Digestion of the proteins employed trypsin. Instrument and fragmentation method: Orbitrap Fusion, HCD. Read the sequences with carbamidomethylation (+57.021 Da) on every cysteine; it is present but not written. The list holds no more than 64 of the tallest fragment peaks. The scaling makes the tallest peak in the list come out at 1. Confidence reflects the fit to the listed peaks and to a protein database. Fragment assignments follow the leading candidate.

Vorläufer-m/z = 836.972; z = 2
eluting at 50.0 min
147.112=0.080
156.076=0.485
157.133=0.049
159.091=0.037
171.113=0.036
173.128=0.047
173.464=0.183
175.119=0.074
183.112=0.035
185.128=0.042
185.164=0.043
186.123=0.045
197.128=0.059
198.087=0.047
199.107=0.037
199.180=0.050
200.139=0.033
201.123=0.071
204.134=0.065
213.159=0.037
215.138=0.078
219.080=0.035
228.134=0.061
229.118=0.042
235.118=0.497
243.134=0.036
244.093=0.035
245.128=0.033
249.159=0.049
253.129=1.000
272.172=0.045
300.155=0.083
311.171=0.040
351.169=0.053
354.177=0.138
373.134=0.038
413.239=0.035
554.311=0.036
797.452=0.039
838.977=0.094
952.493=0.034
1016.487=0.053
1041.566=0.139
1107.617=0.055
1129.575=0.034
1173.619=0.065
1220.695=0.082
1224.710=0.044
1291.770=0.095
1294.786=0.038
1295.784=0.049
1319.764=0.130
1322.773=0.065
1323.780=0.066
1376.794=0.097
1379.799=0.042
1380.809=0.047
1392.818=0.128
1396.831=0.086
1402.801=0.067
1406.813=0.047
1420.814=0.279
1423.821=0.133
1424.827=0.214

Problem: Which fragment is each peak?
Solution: 156.076 [y1 +H]; 253.129 [y2 +P]; 354.177 [y3 +T]; 185.128 [b2 +LA]; 300.155 [b3 +D]; 413.239 [b4 +L]; 797.452 [b7 +IDR]; 1107.617 [b10 +PNV]; 554.311 [b10(2+)]; 1220.695 [b11 +L]; 1319.764 [b12 +V]; 1420.814 [b13 +T]; 235.118 [y2-H2O]; 1402.801 [b13-H2O]; 157.133 [a2]; 1291.770 [a12]; 1392.818 [a13]; 171.113 [internal TP-CO]; 173.128 [internal VT-CO]; 183.112 [internal VT-H2O]; 185.164 [internal VL-CO]; 199.107 [internal TP]; 201.123 [internal VT]; 213.159 [internal VL]; 229.118 [internal DL]; 311.171 [internal PNV]

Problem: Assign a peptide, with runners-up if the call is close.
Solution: LADLIDRPNVLVTPH [0.99]

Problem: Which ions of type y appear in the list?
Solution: y1, y2 and y3.

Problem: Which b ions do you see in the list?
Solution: b2, b3, b4, b7, b10, b11, b12 and b13.

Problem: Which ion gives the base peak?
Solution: At m/z 253.129 the ion is y2, which denotes the last 2 residues (PH), charge 1+.